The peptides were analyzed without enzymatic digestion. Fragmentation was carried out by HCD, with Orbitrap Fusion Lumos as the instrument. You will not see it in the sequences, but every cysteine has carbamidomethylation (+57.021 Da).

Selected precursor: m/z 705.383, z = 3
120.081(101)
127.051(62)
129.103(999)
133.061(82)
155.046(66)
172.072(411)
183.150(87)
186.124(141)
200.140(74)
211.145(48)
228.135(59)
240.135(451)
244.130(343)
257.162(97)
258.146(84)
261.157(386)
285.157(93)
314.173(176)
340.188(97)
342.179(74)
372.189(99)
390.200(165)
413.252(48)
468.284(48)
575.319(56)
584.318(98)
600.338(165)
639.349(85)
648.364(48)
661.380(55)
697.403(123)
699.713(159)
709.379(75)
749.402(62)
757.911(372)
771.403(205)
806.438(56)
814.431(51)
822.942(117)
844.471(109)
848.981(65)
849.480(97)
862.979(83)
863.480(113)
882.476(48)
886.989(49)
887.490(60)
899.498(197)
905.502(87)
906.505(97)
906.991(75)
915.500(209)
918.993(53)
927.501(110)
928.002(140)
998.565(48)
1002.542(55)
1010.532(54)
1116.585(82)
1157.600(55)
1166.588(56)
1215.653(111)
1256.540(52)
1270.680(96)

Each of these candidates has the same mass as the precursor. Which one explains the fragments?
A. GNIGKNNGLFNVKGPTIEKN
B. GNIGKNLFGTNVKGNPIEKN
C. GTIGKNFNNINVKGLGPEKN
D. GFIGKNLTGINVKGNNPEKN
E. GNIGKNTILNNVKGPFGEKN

B; GNIGKNLFGTNVKGNPIEKN.

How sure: confident
Annotation: 133.06 (y(1)), 261.16 (y(2)), 390.20 (y(3)), 600.34 (y(5)), 771.40 (y(7)), 899.50 (y(8)), 998.57 (y(9)), 1270.68 (y(12)), 709.38 (y(13)++), 822.94 (y(15)++), 886.99 (y(16)++), 915.50 (y(17)++), 648.36 (y(18)+++), 172.07 (b(2)), 285.16 (b(3)), 342.18 (b(4)), 584.32 (b(6)), 697.40 (b(7)), 844.47 (b(8)), 1002.54 (b(10)), 1116.59 (b(11)), 1215.65 (b(12)), 757.91 (b(15)++), 806.44 (b(16)++), 862.98 (b(17)++), 927.50 (b(18)++), 244.13 (y(2)-NH3), 372.19 (y(3)-H2O), 882.48 (y(8)-NH3), 814.43 (y(15)-NH3++), 906.99 (y(17)-NH3++), 155.05 (b(2)-NH3), 749.40 (b(15)-NH3++), 918.99 (b(18)-NH3++), 257.16 (a(3)), 699.71 (precursor-NH3+++), 183.15 (int(PI-CO)), 186.12 (int(GK)), 200.14 (int(NI-CO)), 211.15 (int(PI)), 228.14 (int(NI)), 240.14 (int(EK-H2O)), 258.15 (int(EK)), 340.19 (int(PIE)), 413.25 (int(NIGK)), 468.28 (int(PIEK)), 120.08 (immonium F), 863.48 (b(17)++ iso1), 887.49 (y(16)++ iso1), 928.00 (b(18)++ iso1)